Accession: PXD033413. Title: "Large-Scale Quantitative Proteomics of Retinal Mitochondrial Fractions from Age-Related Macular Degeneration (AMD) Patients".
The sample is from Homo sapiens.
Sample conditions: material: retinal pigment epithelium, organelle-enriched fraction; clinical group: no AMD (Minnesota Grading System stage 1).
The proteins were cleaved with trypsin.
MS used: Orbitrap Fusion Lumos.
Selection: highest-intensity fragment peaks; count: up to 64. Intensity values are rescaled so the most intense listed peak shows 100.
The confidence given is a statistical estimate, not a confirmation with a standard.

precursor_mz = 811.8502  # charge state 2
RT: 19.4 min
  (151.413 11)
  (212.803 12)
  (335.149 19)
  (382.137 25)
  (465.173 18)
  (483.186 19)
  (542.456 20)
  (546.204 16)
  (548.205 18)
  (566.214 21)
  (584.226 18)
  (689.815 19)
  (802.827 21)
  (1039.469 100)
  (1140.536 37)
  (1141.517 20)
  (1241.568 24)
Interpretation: EDHTTPEQNHVC(cam)R, highly likely
PTMs: carbamidomethylation on C12; Error: -2.8 ppm; Explained intensity: 72%; Backbone bonds with an ion: 5 of 12; Protein: Monocarboxylate transporter 12 (SLC16A12, Q6ZSM3); Location: 231-243; Taxon: Homo sapiens; Observed mass: 1621.686 Da; Residues whose order the peaks leave open: E1-D2, P6-V11, C12-R13
Peak labels: y8 (1039.469), y9 (1140.536), b3 (382.137), y10 (1241.568), b5-H2O (566.214), y2 (335.149), b4 (483.186), y11++ (689.815), b5 (584.226), b4-H2O (465.173)